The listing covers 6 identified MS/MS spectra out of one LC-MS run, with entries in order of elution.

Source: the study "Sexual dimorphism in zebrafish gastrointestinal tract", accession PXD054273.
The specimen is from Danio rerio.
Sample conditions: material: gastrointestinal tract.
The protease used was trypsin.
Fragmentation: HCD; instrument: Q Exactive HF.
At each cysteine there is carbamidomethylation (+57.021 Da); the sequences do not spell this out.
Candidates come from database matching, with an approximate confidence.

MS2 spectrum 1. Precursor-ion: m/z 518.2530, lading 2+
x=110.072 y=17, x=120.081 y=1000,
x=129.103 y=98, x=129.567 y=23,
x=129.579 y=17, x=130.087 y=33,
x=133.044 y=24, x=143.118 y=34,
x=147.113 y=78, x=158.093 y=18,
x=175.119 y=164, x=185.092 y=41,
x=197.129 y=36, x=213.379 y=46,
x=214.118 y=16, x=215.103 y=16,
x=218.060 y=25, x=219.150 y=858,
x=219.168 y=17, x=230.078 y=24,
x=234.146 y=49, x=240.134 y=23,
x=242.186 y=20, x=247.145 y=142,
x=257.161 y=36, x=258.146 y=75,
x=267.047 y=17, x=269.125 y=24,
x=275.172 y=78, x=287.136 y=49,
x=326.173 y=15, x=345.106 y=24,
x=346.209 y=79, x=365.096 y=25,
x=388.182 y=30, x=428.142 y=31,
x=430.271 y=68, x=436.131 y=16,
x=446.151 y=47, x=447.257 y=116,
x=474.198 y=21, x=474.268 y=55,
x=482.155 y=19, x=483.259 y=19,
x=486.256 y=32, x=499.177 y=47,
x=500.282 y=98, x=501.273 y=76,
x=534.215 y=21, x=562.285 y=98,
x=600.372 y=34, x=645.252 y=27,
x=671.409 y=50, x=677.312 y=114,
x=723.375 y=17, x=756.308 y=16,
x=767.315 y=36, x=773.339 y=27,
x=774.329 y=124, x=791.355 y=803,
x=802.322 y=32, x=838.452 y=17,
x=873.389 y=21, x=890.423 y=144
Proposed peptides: {"CGM[Oxidation]AVAPVSK": "90%"}
Assigned peaks: 147.113 y1 | 234.146 y2 | 430.271 y4 | 600.372 y6 | 671.409 y7 | 218.060 b2 | 365.096 b3 | 436.131 b4 | 129.103 y1-H2O | 130.087 y1-NH3 | 133.044 a1 | 486.256 parent-CH4SO^2

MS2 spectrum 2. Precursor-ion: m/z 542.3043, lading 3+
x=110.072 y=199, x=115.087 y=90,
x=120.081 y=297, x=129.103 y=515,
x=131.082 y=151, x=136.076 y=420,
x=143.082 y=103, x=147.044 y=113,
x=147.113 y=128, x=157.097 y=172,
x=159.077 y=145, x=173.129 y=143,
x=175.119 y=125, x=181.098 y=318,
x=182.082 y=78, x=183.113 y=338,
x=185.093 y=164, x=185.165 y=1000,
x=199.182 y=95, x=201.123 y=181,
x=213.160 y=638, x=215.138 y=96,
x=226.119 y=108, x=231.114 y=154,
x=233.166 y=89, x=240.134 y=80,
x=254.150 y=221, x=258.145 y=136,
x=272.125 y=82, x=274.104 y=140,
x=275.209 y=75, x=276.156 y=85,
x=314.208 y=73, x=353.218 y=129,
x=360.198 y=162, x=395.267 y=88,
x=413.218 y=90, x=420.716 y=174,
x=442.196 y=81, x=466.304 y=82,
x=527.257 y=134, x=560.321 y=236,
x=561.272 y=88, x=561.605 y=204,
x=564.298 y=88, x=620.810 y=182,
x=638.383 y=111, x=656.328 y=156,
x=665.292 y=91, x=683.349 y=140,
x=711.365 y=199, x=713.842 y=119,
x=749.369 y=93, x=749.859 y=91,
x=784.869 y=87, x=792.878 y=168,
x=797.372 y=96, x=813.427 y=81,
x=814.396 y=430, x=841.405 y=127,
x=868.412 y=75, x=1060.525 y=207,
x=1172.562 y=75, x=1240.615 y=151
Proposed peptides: {"DKPLALYIFSSDKK": "90%"}
Assigned peaks: 147.113 y1 | 275.209 y2 | 564.298 y5 | 711.365 y6 | 638.383 b6 | 129.103 y1-H2O | 226.119 b2-H2O | 254.150 b5-H2O^2 | 120.081 F immonium | 136.076 Y immonium

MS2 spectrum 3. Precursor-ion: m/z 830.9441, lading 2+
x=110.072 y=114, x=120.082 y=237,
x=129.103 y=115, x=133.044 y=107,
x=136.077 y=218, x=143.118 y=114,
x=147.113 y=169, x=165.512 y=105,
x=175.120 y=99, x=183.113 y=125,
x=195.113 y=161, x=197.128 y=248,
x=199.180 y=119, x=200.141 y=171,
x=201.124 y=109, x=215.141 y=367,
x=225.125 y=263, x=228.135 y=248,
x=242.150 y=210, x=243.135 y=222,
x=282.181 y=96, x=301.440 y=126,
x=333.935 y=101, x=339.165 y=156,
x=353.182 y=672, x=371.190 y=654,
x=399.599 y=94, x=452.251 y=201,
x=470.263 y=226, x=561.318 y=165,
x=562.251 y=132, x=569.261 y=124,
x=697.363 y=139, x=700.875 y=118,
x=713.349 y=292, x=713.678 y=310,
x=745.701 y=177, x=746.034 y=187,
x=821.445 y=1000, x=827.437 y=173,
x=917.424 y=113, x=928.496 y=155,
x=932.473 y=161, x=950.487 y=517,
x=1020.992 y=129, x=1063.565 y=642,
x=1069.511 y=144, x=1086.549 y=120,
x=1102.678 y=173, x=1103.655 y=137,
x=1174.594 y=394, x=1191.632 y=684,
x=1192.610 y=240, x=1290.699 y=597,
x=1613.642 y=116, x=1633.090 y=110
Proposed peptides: {"ELQVQLEPYTAELK": "99%"}
Assigned peaks: 147.113 y1 | 821.445 y7 | 950.487 y8 | 1063.565 y9 | 1191.632 y10 | 1290.699 y11 | 243.135 b2 | 371.190 b3 | 470.263 b4 | 129.103 y1-H2O | 932.473 y8-H2O | 1174.594 y10-NH3 | 700.875 y12-H2O^2 | 225.125 b2-H2O | 353.182 b3-H2O | 452.251 b4-H2O | 215.141 a2 | 200.141 internal QV-CO | 228.135 internal QV | 242.150 internal LQ | 562.251 internal PYTAE | 136.077 Y immonium

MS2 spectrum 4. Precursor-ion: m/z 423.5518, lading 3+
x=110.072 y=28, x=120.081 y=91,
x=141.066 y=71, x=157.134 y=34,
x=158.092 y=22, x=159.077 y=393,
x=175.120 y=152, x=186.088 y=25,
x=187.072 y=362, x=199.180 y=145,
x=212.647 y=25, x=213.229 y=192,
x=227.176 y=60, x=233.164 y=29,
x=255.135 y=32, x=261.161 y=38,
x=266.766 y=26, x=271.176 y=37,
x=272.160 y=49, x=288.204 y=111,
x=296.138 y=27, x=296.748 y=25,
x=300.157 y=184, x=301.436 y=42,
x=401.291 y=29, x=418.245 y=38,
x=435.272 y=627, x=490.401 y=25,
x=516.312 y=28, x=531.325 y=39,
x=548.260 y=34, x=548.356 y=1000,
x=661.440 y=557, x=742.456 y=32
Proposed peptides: {"SAHFYFDIIR": "99%"}
Assigned peaks: 175.120 y1 | 288.204 y2 | 401.291 y3 | 516.312 y4 | 159.077 b2 | 296.138 b3 | 158.092 y1-NH3 | 271.176 y2-NH3 | 141.066 b2-H2O | 110.072 H immonium | 120.081 F immonium

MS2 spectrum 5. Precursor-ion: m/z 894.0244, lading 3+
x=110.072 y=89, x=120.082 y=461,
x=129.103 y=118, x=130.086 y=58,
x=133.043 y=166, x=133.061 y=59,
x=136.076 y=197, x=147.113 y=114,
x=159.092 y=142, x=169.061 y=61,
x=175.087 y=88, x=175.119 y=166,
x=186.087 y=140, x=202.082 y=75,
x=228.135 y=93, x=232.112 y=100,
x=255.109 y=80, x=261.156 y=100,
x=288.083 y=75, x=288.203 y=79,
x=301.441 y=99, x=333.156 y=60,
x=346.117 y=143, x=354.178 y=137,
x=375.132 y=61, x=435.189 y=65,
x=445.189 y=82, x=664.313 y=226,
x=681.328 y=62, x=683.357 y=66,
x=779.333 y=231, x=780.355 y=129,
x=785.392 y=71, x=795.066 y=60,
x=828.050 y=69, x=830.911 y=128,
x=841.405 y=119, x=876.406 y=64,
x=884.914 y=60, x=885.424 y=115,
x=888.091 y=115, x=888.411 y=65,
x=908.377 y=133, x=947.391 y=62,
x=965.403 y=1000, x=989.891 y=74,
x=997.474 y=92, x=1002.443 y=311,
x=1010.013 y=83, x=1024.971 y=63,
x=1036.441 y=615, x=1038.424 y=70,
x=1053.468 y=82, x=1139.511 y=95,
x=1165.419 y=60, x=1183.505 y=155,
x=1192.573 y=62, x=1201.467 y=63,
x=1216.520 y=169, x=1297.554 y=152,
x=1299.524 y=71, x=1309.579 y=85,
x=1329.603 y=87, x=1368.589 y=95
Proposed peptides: {"GQCVDGECVCFANFAGEDCSELR": "99%"}
Assigned peaks: 175.119 y1 | 288.203 y2 | 664.313 y5 | 779.333 y6 | 908.377 y7 | 965.403 y8 | 1036.441 y9 | 1183.505 y10 | 1297.554 y11 | 1368.589 y12 | 186.087 b2 | 346.117 b3 | 445.189 b4 | 1165.419 b10 | 947.391 y8-H2O | 169.061 b2-NH3 | 333.156 internal FAN | 375.132 internal CVD | 120.082 F immonium | 133.043 C(cam) immonium

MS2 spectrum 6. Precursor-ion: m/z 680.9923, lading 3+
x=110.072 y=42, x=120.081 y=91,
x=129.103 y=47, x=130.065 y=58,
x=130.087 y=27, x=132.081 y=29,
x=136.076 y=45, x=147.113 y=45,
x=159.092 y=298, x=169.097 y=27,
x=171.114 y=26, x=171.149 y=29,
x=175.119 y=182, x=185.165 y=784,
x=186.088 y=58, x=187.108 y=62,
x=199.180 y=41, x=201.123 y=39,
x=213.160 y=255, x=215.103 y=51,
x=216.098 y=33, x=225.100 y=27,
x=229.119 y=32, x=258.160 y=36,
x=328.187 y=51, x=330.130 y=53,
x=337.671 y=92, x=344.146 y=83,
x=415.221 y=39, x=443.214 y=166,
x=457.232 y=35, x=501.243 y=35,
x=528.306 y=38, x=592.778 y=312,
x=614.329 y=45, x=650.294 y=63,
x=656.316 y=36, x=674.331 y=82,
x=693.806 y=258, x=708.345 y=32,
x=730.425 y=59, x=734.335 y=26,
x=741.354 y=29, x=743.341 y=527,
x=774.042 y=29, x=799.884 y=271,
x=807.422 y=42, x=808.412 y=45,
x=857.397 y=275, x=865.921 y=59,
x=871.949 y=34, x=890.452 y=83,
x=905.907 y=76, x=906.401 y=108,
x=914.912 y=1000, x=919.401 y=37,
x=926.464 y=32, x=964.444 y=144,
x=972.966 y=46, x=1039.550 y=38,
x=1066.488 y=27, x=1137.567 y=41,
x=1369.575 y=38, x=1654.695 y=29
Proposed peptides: {"LVDDIVSDTFFDNRNDR": "99%"}
Assigned peaks: 175.119 y1 | 674.331 y5 | 337.671 y5^2 | 592.778 y9^2 | 650.294 y10^2 | 693.806 y11^2 | 743.341 y12^2 | 799.884 y13^2 | 857.397 y14^2 | 914.912 y15^2 | 964.444 y16^2 | 213.160 b2 | 328.187 b3 | 443.214 b4 | 919.401 y7-NH3 | 1369.575 y11-NH3 | 734.335 y12-H2O^2 | 905.907 y15-H2O^2 | 906.401 y15-NH3^2 | 185.165 a2 | 415.221 a4 | 169.097 internal VS-H2O | 187.108 internal VS | 201.123 internal DI-CO | 215.103 internal VD | 229.119 internal DI | 330.130 internal VDD | 344.146 internal DDI | 120.081 F immonium